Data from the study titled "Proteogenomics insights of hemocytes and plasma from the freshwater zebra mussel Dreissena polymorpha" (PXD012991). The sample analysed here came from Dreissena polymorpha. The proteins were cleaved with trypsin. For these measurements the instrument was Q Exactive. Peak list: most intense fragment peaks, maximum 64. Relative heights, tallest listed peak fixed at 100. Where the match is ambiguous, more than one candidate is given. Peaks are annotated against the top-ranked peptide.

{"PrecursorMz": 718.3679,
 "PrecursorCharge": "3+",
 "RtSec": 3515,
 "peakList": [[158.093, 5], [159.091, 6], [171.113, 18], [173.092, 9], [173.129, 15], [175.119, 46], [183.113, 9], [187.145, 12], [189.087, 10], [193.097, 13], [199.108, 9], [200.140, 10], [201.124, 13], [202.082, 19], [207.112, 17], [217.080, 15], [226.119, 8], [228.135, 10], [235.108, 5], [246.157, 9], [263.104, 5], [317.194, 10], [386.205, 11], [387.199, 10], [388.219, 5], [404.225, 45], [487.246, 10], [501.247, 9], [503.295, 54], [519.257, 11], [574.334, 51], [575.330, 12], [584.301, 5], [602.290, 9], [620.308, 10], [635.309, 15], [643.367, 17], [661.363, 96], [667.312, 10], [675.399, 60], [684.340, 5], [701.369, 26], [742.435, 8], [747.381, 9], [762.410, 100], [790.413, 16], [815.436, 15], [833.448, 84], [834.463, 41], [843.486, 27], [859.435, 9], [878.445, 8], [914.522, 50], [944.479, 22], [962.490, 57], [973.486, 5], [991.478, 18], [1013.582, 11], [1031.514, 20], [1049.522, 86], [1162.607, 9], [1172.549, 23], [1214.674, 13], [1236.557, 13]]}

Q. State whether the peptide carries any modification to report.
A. No, there is none to report.

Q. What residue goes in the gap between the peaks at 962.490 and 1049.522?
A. A difference of 87.032 is observed; it matches serine (S), residue mass 87.032.

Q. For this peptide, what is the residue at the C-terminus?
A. Arginine, i.e. R.

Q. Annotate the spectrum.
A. 175.119 y1 +R; 246.157 y2 +A; 317.194 y3 +A; 404.225 y4 +S; 503.295 y5 +V; 574.334 y6 +A; 661.363 y7 +S; 762.410 y8 +T; 833.448 y9 +A; 962.490 y10 +E; 1049.522 y11 +S; 1162.607 y12 +L; 263.104 b2 +FD; 519.257 b4 +KQ; 620.308 b5 +T; 790.413 b7 +VA; 991.478 b9 +SN; 158.093 y1-NH3; 387.199 y4-NH3; 815.436 y9-H2O; 944.479 y10-H2O; 1031.514 y11-H2O; 501.247 b4-H2O; 602.290 b5-H2O; 701.369 b6-H2O; 859.435 b8-H2O; 487.246 b9-H2O++; 235.108 a2; 171.113 internal-VA; 173.092 internal-AT; 173.129 internal-TV-CO; 183.113 internal-TV-H2O; 189.087 internal-TS; 200.140 internal-NL-CO; 201.124 internal-TV; 202.082 internal-SN; 228.135 internal-NL; 386.205 internal-ASNL

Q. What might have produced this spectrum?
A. FDKQTVASNLSEATSAVSAAR
Confidence: firm